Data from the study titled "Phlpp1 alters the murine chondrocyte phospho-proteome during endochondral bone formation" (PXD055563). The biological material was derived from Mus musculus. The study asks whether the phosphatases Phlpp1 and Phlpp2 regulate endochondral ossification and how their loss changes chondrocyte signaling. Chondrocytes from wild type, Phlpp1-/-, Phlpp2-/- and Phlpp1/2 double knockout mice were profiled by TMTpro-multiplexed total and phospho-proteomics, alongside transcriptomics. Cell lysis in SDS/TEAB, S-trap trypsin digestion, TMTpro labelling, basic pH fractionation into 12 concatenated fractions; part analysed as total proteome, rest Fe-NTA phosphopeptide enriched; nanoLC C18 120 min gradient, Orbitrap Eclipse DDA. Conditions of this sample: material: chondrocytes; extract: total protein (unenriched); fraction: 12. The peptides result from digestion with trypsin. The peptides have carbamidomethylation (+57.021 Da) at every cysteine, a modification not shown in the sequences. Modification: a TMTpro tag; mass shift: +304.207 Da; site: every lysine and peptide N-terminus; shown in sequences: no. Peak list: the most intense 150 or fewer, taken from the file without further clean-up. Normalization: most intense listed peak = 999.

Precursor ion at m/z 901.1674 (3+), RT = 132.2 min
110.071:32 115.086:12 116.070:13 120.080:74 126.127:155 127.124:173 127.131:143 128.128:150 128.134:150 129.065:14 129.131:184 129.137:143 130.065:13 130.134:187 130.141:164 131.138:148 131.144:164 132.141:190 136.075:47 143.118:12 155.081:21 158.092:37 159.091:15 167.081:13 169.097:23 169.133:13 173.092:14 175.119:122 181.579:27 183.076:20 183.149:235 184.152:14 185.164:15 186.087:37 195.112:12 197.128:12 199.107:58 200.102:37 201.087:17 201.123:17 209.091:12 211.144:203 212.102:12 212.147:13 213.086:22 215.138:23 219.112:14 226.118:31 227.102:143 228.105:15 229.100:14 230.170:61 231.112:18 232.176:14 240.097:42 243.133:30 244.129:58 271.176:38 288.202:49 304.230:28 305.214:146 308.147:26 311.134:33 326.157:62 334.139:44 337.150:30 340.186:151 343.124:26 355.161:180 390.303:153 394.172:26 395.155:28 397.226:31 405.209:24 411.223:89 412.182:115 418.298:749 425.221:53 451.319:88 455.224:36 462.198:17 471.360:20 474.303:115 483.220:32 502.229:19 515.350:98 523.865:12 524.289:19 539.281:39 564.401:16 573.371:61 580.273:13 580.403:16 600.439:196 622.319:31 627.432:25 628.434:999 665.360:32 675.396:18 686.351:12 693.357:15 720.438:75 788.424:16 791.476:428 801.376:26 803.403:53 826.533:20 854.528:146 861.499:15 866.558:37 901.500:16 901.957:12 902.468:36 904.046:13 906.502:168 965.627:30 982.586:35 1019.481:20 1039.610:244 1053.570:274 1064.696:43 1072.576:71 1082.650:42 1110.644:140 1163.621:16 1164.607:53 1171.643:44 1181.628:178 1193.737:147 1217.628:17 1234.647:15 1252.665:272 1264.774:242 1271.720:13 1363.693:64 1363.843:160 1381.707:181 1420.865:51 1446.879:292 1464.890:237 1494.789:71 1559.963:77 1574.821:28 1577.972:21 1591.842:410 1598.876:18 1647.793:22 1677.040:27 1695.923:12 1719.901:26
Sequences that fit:
1. LPLPEQGAPLEAQFDAFVSVLR | very high, 99%
Modified residues: only the fixed ones
Elemental formula: C119[13C]7H198N28[15N]2O35
Mass error: -0.3 ppm
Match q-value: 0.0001
Protein match: Paladin (Pald1, B7ZMW4)
Residues: 273-294
Taxon: Mus musculus
Precursor neutral mass: 2700.480 Da
Order taken from the database: P4-E5, S19-V20
What each peak is: 120.080 -> immonium F, 126.127 -> tag reporter, 127.124 -> tag reporter, 127.131 -> tag reporter, 128.128 -> tag reporter, 128.134 -> tag reporter, 129.065 -> internal GA, 129.131 -> tag reporter, 129.137 -> tag reporter, 130.134 -> tag reporter, 130.141 -> tag reporter, 131.138 -> tag reporter, 131.144 -> tag reporter, 132.141 -> tag reporter, 158.092 -> y1-NH3, 169.097 -> internal AP, 173.092 -> internal EA-CO, 175.119 -> y1, 183.076 -> internal EA-H2O, 183.149 -> internal PL-CO, 184.152 -> internal PL-CO isotope, 186.087 -> internal QG, 199.107 -> internal PE-CO, 200.102 -> internal AQ, 201.087 -> internal EA, 209.091 -> internal PE-H2O, 211.144 -> internal PL, 212.147 -> internal PL isotope, 215.138 -> internal LE-CO, 219.112 -> internal AF, 226.118 -> internal GAP, 227.102 -> internal PE, 228.105 -> internal PE isotope, 243.133 -> internal LE, 271.176 -> y2-NH3, 288.202 -> y2, 305.214 -> intact tag, 334.139 -> internal FDA, 337.150 -> internal PEQ-H2O, 340.186 -> internal LPE, 355.161 -> internal PEQ, 390.303 -> a1, 405.209 -> internal AFVS, 411.223 -> internal APLE, 412.182 -> internal PEQG, 418.298 -> b1, 462.198 -> internal AQFD, 474.303 -> y4, 483.220 -> internal PEQGA, 515.350 -> b2, 539.281 -> internal PLEAQ, 573.371 -> y5, 580.273 -> internal PEQGAP, 600.439 -> a3, 622.319 -> internal PLPEQG, 628.434 -> b3, 686.351 -> internal PLEAQF, 720.438 -> y6, 791.476 -> y7, 826.533 -> a5, 854.528 -> b5, 906.502 -> y8, 982.586 -> b6, 1039.610 -> b7, 1053.570 -> y9, 1082.650 -> a8, 1110.644 -> b8, 1163.621 -> y10-H2O, 1164.607 -> y10-NH3, 1181.628 -> y10, 1234.647 -> y11-H2O, 1252.665 -> y11, 1363.693 -> y12-H2O, 1381.707 -> y12, 1494.789 -> y13, 1574.821 -> y14-NH3, 1591.842 -> y14, 1719.901 -> y16